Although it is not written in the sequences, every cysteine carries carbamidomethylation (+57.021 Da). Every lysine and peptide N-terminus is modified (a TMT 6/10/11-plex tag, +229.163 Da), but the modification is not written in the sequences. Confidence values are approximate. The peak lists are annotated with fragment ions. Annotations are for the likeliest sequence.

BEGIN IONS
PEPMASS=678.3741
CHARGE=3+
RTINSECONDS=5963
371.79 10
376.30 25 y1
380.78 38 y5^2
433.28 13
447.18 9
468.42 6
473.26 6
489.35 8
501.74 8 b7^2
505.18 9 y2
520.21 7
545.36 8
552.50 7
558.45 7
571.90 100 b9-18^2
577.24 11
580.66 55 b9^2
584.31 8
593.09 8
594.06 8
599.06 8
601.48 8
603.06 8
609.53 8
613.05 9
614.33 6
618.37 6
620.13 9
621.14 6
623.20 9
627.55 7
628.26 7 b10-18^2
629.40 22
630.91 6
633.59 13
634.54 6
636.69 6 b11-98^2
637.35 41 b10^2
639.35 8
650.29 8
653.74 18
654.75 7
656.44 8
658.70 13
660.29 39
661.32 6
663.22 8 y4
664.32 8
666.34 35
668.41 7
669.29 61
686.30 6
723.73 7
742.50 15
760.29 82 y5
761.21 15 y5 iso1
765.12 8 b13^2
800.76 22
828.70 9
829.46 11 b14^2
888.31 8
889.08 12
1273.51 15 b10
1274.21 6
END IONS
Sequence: S[Phospho]APPLNLTGLPGTEK - 80%; else SAPPLNLT[Phospho]GLPGTEK - 20%
The site of the modification is ambiguous.
Protein: Transcriptional adapter 2-alpha (TADA2A, O75478)

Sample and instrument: The specimen is from Homo sapiens. Sample details: strain: HEK293T; material: cells; extract: phosphopeptide enrichment (Fe-NTA); fraction: 1. The protease here was trypsin. Acquired on Orbitrap Fusion Lumos with CID. Expect fragment mass errors of up to 0.5 m/z.